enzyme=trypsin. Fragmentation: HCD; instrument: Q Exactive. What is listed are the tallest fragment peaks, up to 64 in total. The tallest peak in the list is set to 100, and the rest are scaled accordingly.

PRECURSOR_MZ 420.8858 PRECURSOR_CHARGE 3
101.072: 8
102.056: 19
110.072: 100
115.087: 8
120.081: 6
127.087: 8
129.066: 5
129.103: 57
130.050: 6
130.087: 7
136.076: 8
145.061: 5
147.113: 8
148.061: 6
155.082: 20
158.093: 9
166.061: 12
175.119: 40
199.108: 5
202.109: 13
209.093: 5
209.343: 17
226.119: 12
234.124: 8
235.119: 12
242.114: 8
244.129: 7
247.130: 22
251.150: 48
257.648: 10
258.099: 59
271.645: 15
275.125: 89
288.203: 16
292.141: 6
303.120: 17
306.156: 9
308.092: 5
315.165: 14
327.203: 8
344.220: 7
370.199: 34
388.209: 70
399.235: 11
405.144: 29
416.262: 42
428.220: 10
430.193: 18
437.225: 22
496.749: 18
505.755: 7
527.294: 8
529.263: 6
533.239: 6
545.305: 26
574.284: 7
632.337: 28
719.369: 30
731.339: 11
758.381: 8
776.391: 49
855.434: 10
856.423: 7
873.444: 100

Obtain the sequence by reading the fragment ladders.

The 3+ precursor ion, m/z 420.8858, has neutral mass 1259.636 Da.

y series (read from the C-terminus; start 19.018, water plus a proton):
y1 175.119: +156.101 = R
y2 288.203: +113.084 = L/I
y3 416.262: +128.059 = Q
y4 545.305: +129.043 = E
y5 632.337: +87.032 = S
y6 719.369: +87.032 = S
y7 776.391: +57.022 = G
y8 873.444: +97.053 = P
Delta (MH+ - last y): 387.20 = residues left unassigned

b ions in order from the N-terminus, measured from a proton (1.007):
b2 251.150: +250.143 = a gap consistent with H + L/I
b3 388.209: +137.059 = H

Partial sequence: (250.143 Da)HPGSSEQLR. Mass does not tell L from I, so L stands for either.

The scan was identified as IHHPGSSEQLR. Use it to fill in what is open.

250.143: IH, 250.143 by calculation
Whole peptide: calculated 1259.637 Da, measured 1259.636.

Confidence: firm, 99%
Fragment annotation: Q immonium (101.072), E immonium (102.056), H immonium (110.072), internal-PG-CO (127.087), internal-GS (145.061), internal-PG (155.082), y1-NH3 (158.093), y1 (175.119), internal-HP (235.119), internal-PGS (242.114), internal-HH-CO (247.130), b2 (251.150), b5++ (271.645), internal-HH (275.125), y2 (288.203), internal-HPG (292.141), b6-H2O++ (306.156), b6++ (315.165), b3-H2O (370.199), b3 (388.209), y3-NH3 (399.235), y3 (416.262), y8-H2O++ (428.220), y8++ (437.225), y9-H2O++ (496.749), y9++ (505.755), y4-H2O (527.294), y4 (545.305), y10++ (574.284), y5 (632.337), y6 (719.369), y7-H2O (758.381), y7 (776.391), y8-H2O (855.434), y8-NH3 (856.423), y8 (873.444)